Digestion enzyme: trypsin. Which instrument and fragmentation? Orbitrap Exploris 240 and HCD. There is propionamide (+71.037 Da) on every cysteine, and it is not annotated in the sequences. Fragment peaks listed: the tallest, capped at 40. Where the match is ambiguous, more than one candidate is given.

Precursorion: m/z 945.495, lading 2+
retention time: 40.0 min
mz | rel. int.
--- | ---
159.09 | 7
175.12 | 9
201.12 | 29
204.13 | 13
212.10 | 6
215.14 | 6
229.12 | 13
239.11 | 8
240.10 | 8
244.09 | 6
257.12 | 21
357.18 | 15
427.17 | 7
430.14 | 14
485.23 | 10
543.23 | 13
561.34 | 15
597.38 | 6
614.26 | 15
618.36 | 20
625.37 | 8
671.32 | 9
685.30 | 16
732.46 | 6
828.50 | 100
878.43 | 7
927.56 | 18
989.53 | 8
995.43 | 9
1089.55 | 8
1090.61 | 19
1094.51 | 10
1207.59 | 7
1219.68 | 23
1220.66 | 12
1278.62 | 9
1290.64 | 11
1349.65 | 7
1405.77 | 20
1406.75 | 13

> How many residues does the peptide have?
A total of 16 residues.

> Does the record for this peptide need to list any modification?
No, there is none to report.

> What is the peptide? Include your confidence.
- DIQQWEYVPLGPFLGK (99%)

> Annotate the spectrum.
y2 (204.13), y5 (561.34), y6 (618.36), y8 (828.50), y9 (927.56), y11 (1219.68), y12 (1405.77), b2 (229.12), b3 (357.18), b4 (485.23), b5 (671.32), a2 (201.12), internal QQ (257.12), internal PLGPFL (625.37), immonium W (159.09)

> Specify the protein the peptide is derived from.
Fumarylacetoacetase (Fah, P35505), residues 238 to 253.

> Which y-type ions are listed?
y2, y5, y6, y8, y9, y11 and y12.

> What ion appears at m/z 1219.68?
The signal at m/z 1219.68 is annotated y11: the last 11 residues (EYVPLGPFLGK), charge 1+.

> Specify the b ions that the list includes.
b2, b3, b4 and b5.